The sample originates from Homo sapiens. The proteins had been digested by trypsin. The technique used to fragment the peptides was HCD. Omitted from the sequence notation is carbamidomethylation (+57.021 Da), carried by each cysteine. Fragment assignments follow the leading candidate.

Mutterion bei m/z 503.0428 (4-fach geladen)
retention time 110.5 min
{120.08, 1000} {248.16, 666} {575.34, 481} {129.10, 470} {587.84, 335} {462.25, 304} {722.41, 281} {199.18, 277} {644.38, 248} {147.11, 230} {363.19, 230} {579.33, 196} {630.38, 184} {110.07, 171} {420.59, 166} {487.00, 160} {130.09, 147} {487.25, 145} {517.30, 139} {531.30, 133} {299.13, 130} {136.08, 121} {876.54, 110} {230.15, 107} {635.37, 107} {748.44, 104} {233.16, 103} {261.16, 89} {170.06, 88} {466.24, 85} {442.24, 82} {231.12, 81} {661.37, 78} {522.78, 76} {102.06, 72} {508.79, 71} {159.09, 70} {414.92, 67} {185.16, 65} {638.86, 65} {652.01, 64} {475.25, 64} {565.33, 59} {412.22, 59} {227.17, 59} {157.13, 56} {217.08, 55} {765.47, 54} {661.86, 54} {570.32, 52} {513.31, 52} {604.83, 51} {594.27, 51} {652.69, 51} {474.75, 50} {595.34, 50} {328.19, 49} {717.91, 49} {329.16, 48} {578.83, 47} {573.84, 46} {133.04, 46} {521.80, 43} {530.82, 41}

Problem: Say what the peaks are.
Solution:
- 110.07: Imm-H
- 120.08: Imm-F
- 129.10: y1-H2O
- 130.09: y1-NH3
- 147.11: y1
- 199.18: a2
- 217.08: int. DT
- 227.17: b2
- 230.15: y2-H2O
- 233.16: int. IF-CO
- 248.16: y2
- 261.16: int. IF
- 299.13: int. PSN
- 328.19: int. LVD
- 363.19: y3
- 412.22: int. PSNI
- 462.25: y4
- 475.25: int. FLVD
- 513.31: int. RDLK
- 530.82: b9^2
- 575.34: y5
- 578.83: b10-H2O^2
- 579.33: b10-NH3^2
- 587.84: b10^2
- 635.37: b5
- 644.38: b11^2
- 717.91: b12^2
- 722.41: y6
- 748.44: b6
- 876.54: b7

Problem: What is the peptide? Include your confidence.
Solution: LIHRDLKPSNIFLVDTK
Confidence: 0.99

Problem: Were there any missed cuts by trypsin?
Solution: 1 in total, after R4.

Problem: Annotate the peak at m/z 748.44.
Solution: Assignment for m/z 748.44: b6, i.e. the first 6 residues (LIHRDL), charge 1+.

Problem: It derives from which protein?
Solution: Interferon-induced, double-stranded RNA-activated protein kinase (EIF2AK2, P19525), residues 410 to 426.

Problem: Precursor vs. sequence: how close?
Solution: Theoretical m/z = 503.0440, thus error = -2.4 ppm.